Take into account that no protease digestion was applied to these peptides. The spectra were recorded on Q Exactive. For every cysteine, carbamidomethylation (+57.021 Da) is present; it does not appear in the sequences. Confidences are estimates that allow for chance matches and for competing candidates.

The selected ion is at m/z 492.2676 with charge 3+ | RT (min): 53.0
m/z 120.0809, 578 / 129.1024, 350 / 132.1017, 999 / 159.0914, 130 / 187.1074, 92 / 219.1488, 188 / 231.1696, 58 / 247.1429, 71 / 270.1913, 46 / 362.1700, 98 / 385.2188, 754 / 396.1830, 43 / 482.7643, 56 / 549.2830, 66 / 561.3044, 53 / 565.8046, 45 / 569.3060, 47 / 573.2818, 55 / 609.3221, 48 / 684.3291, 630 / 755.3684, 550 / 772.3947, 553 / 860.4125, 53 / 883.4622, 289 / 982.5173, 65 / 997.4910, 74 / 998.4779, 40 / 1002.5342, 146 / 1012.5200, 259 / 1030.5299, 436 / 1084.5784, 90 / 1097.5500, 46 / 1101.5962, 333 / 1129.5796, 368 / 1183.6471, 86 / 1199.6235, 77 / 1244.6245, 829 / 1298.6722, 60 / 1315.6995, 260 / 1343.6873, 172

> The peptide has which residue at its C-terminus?
It is leucine or isoleucine (L/I).

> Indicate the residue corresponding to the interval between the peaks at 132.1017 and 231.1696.
The separation is 99.0679, consistent with valine (V) at residue mass 99.0684.

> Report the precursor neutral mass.
M = (m/z − 1.00728) × 3 = 1473.781 Da.

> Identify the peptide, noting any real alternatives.
RLDPSDAKFVDVI (confidence 0.99)

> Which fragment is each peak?
132.1017 [y1], 231.1696 [y2], 270.1913 [b2], 385.2188 [b3], 569.3060 [b5], 684.3291 [b6], 755.3684 [b7], 883.4622 [b8], 1030.5299 [b9], 1244.6245 [b11], 1343.6873 [b12], 1012.5200 [b9-18], 1002.5342 [a9], 1315.6995 [a12], 219.1488 [FV-28 internal], 247.1429 [FV internal], 362.1700 [FVD internal], 120.0809 [imm(F)]